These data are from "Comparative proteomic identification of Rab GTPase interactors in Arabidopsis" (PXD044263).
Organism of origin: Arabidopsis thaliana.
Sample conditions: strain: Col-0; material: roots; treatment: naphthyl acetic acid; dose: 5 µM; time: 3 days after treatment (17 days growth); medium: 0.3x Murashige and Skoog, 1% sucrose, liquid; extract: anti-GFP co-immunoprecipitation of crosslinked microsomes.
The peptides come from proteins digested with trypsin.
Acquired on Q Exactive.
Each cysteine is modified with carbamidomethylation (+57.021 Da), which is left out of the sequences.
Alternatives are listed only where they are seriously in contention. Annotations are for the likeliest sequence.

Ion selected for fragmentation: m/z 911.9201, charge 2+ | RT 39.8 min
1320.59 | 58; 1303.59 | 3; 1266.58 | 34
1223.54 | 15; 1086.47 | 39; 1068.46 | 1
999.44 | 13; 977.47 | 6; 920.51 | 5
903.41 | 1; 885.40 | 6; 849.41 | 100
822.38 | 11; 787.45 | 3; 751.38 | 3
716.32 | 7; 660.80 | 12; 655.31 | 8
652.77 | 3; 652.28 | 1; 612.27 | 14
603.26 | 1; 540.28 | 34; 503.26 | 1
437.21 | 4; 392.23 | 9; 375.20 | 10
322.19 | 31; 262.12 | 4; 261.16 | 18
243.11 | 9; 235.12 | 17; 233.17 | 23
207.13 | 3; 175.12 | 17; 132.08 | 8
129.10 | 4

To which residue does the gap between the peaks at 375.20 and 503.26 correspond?
The gap is 128.06, which matches glutamine (Q), residue mass 128.06.

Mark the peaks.
y1+ (175.12), y4+ (540.28), y5+ (655.31), y7+ (885.40), y8+ (999.44), y9+ (1086.47), y10+ (1223.54), y10++ (612.27), y11+ (1320.59), y11++ (660.80), b2+ (261.16), b3+ (375.20), b4+ (503.26), y9-H2O+ (1068.46), y10-H2O++ (603.26), y11-NH3++ (652.28), y12-NH3++ (716.32), a2+ (233.17), parent-NH3++ (903.41), internal PH-CO (207.13), internal PH (235.12), internal NQ (243.11), internal FN (262.12)

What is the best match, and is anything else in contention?
LFNQPHSNTEDYTTR (prob. 99%)

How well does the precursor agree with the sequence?
-1.4 ppm, based on a calculated m/z of 911.9214.

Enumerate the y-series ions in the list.
y1, y4, y5, y7, y8, y9, y10 and y11.

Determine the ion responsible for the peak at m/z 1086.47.
m/z 1086.47: y9+, the last 9 residues (SNTEDYTTR), charge 1+.

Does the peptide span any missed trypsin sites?
None present.